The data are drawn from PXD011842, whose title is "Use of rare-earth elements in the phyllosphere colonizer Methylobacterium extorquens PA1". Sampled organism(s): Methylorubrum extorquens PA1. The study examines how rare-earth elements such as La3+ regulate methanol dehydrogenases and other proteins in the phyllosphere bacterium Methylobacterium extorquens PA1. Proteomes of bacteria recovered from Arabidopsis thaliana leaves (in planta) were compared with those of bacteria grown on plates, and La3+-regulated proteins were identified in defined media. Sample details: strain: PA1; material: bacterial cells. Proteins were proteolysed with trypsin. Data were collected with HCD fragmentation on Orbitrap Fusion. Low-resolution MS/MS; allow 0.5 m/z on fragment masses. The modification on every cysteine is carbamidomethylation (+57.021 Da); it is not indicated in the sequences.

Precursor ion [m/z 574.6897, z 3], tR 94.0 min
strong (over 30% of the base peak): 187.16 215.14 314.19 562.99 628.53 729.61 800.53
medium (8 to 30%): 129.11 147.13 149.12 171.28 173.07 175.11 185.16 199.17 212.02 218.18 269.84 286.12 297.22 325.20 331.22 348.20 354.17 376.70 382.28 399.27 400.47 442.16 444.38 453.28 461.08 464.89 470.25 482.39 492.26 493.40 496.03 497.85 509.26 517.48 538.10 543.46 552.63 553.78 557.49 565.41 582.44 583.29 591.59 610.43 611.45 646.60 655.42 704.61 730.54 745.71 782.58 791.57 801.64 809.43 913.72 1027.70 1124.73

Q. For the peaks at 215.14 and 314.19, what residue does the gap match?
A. A gap of 99.05 fits valine (V), residue mass 99.07.

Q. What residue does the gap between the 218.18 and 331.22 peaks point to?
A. That is a gap of 113.04, so it matches leucine or isoleucine (L/I) (residue mass 113.08).

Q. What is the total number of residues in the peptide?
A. Residues: 19.

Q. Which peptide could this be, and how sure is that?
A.
* TIVVGAGPGGLATALLLAK: almost certain, 99%

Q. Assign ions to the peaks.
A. y(1)-H2O at 129.11, y(1) at 147.13, a(2) at 187.16, b(2) at 215.14, y(2) at 218.18, b(3) at 314.19, y(3) at 331.22, b(9)++ at 376.70, y(4) at 444.38, b(5) at 470.25, y(5) at 557.49, y(12)++ at 562.99, y(13)++ at 591.59, y(6)-H2O at 610.43, y(6)-NH3 at 611.45, y(6) at 628.53, y(15)++ at 655.42, y(7) at 729.61, y(7) M+1 at 730.54, y(8)-H2O at 782.58, y(8) at 800.53, y(8) M+1 at 801.64, b(10) at 809.43, y(9) at 913.72, y(11) at 1027.70, y(12) at 1124.73

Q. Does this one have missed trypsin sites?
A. The peptide contains none.